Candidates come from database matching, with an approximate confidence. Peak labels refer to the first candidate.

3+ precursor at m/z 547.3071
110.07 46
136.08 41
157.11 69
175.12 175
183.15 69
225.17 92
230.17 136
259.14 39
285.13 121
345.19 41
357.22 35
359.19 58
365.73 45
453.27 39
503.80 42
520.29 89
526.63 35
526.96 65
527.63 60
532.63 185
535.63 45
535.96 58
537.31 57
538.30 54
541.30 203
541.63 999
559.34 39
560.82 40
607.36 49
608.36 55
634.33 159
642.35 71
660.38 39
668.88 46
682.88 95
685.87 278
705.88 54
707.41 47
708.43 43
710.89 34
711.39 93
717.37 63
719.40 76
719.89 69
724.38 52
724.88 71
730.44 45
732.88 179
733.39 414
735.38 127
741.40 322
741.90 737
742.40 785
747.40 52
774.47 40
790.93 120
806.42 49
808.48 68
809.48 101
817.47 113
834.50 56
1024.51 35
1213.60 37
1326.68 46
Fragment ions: Y immonium 136.08, y1-H2O 157.11, y1 175.12, whole tag 230.17, y2-NH3 259.14, b3 357.22, b6-H2O++ 359.19, y4-NH3++ 365.73, y6++ 453.27, y7++ 503.80, b4 520.29, precursor-H2O+++ 541.30, precursor-NH3+++ 541.63, SNK[TMT6plex] internal 559.34, y8++ 560.82, b5 634.33, y9++ 642.35, b10++ 682.88, y10++ 685.87, b6-H2O 717.37, y4-NH3 730.44, b6 735.38, y11++ 742.40, b7 806.42, y5-NH3 817.47, y5 834.50
Rank 1: RLSYNTASNK[TMT6plex]TR 0.99
Mods: a TMT 6/10/11-plex tag on K10
Formula: C66[13C]4H119N22[15N]O22
Calculated mass: 1638.9005 Da
Intensity explained: 51%
Backbone bonds with an ion: 9 of 11
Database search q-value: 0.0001
Source protein: Large ribosomal subunit protein eL34 (RPL34, P49207)

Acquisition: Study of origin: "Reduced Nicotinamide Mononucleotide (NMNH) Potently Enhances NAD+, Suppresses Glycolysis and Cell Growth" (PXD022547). Sample species: Homo sapiens. Sample conditions: material: cultured cells. Proteins were subjected to digestion with trypsin. Instrument and fragmentation method: Orbitrap Fusion Lumos, HCD.